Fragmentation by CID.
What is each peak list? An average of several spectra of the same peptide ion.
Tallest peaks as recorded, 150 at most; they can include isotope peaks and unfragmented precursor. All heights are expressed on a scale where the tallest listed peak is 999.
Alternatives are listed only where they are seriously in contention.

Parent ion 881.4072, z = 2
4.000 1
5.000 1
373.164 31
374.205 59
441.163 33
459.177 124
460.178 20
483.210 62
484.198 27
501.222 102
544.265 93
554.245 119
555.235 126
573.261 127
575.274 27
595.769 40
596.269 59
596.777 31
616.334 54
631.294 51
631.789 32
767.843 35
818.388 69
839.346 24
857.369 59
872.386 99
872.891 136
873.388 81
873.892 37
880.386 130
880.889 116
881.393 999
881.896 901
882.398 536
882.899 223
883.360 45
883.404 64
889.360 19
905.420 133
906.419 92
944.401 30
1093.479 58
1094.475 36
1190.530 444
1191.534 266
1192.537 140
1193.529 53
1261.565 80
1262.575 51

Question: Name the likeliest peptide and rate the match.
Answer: LDGSQAPGMSSDELAQR, very high, 99%

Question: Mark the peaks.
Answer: 374.205 y3, 616.334 y5, 818.388 y7, 905.420 y8, 1093.479 y10, 1190.530 y11, 595.769 y11^2, 1261.565 y12, 373.164 b4, 501.222 b5, 857.369 b9, 944.401 b10, 483.210 b5-H2O, 484.198 b5-NH3, 554.245 b6-H2O, 555.235 b6-NH3, 872.386 prec-H2O^2, 881.393 prec^2, 460.178 PGMSS internal, 872.891 prec-H2O^2 M+1, 873.388 prec-H2O^2 M+2, 873.892 prec-H2O^2 M+3, 881.896 prec^2 M+1, 882.398 prec^2 M+2, 882.899 prec^2 M+3, 906.419 y8 M+1, 1094.475 y10 M+1, 1191.534 y11 M+1, 1192.537 y11 M+2, 1193.529 y11 M+3, 1262.575 y12 M+1

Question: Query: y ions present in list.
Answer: y3, y5, y7, y8, y10, y11 and y12.

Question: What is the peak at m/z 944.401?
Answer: m/z 944.401 is assigned as b10, that is, the first 10 residues (LDGSQAPGMS), charge 1+.

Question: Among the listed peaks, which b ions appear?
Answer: b4, b5, b9 and b10.